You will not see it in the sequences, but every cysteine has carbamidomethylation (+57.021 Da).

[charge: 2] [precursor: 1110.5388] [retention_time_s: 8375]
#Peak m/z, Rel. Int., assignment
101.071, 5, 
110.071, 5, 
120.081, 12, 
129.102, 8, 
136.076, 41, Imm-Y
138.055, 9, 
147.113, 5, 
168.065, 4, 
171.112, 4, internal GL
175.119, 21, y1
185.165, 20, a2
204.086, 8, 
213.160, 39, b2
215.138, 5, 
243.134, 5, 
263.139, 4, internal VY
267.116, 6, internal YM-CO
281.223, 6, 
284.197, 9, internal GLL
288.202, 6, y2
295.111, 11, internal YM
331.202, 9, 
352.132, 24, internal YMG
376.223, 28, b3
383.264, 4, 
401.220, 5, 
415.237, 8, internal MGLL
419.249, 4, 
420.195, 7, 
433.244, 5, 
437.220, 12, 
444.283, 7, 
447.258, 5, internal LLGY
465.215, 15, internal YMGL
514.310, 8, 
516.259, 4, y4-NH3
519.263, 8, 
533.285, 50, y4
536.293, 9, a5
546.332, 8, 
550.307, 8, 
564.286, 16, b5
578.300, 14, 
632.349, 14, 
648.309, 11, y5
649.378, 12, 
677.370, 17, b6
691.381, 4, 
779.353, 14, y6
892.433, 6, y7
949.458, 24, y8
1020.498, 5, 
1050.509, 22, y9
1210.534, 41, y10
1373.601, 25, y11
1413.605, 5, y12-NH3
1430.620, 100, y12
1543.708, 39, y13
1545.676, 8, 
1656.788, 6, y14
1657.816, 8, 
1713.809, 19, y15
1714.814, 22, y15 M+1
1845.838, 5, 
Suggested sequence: LVYMGLLGYCTGLMDNMLR (high, 99%)
Mods: only the fixed ones
Formula: C97H158N24O27S4
Matched intensity: 75%
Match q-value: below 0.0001
Source protein: NADH dehydrogenase [ubiquinone] 1 subunit C2 (Ndufc2, Q9CQ54)
Position in protein: 31-49
Measured neutral mass: 2219.063 Da

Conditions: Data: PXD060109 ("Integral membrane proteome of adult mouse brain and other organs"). Sample organism: Mus musculus. The sample: genotype: wild type; material: bladder; extract: integral membrane fraction (carbonate-extracted); time: adult. Digested with trypsin.